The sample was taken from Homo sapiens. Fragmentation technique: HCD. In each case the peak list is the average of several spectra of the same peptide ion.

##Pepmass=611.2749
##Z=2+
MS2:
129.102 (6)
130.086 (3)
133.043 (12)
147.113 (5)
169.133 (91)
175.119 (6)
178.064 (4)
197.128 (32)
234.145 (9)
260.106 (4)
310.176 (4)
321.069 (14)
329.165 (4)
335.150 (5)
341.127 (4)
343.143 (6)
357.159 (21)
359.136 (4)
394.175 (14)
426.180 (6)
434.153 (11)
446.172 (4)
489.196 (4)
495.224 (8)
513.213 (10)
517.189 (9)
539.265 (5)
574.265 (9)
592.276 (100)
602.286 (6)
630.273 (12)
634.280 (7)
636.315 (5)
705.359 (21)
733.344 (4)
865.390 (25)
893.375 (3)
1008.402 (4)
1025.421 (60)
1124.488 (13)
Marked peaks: 147.113 [y1 +K]; 234.145 [y2 +S]; 394.175 [y3 +C[Carbamidomethyl]]; 495.224 [y4 +T]; 592.276 [y5 +P]; 705.359 [y6 +L]; 865.390 [y7 +C[Carbamidomethyl]]; 1025.421 [y8 +C[Carbamidomethyl]]; 513.213 [y8(2+)]; 1124.488 [y9 +V]; 197.128 [b2 +PV]; 357.159 [b3 +C[Carbamidomethyl]]; 517.189 [b4 +C[Carbamidomethyl]]; 630.273 [b5 +L]; 129.102 [y1-18]; 130.086 [y1-17]; 574.265 [y5-18]; 1008.402 [y8-17]; 169.133 [a2]; 329.165 [a3]; 489.196 [a4]; 602.286 [a5]; 260.106 [int. VC[Carbamidomethyl]]; 321.069 [int. C[Carbamidomethyl]C[Carbamidomethyl]]; 341.127 [int. PTC[Carbamidomethyl]-18]; 359.136 [int. PTC[Carbamidomethyl]]; 434.153 [int. C[Carbamidomethyl]C[Carbamidomethyl]L]; 446.172 [int. PTC[Carbamidomethyl]S]; 133.043 [Imm-C(cam)]
Sequence: PVC[Carbamidomethyl]C[Carbamidomethyl]LPTC[Carbamidomethyl]SK 0.99
Modifications: carbamidomethylation on C3, carbamidomethylation on C4 and carbamidomethylation on C8
Explained intensity: 91%
Bonds covered: 9 of 9
Residues the ladder does not order: none